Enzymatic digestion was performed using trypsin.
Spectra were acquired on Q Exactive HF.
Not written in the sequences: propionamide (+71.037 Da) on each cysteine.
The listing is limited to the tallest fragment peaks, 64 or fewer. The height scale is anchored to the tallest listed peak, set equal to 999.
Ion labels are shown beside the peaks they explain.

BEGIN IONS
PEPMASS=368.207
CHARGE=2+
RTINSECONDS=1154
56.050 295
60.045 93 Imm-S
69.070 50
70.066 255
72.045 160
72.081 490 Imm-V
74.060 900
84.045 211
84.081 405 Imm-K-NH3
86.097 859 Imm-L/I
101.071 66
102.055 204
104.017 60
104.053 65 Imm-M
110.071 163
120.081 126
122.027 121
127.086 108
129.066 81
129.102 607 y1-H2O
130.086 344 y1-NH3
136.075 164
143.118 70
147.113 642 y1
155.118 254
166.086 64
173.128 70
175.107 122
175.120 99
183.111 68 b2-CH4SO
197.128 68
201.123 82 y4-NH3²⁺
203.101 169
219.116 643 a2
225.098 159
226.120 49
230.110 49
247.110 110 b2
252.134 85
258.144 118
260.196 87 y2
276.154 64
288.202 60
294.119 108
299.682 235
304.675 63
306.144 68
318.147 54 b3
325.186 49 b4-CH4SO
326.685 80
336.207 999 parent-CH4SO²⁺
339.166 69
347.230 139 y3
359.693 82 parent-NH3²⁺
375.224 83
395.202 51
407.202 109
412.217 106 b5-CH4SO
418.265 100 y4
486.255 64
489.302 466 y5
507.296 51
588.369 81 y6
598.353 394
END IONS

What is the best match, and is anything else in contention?
M[+15.9949]VAASIK - 99%

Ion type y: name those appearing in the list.
y1, y2, y3, y4, y5 and y6.